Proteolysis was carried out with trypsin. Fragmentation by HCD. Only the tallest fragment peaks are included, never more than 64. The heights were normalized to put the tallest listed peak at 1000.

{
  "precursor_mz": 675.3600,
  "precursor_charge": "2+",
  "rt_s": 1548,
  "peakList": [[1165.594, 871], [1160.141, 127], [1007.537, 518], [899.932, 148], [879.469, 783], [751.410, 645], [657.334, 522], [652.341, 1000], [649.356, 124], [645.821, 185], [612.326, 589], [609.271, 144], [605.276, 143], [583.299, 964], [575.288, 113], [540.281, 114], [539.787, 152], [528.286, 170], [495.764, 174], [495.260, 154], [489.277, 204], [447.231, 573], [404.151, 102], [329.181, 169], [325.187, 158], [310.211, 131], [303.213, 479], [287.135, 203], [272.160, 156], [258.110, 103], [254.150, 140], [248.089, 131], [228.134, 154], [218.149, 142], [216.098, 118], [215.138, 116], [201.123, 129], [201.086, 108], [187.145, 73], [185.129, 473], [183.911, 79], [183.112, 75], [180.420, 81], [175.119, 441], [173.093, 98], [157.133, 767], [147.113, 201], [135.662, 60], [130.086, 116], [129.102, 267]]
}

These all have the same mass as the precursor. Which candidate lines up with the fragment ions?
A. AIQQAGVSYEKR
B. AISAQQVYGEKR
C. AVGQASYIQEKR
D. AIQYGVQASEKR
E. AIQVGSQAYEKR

Which one? B, AISAQQVYGEKR.

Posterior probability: 0.99
Peak annotations: a2 = 157.133, y1 = 175.119, internal-IS-H2O = 183.112, b2 = 185.129, internal-IS = 201.123, internal-QV = 228.134, b3-H2O = 254.150, b3 = 272.160, internal-SAQ = 287.135, y2 = 303.213, b4-H2O = 325.187, y4 = 489.277, y8-H2O²⁺ = 495.260, y8-H2O²⁺ iso1 = 495.764, y9²⁺ = 539.787, y10²⁺ = 583.299, y5 = 652.341, y6 = 751.410, y7 = 879.469, y10 = 1165.594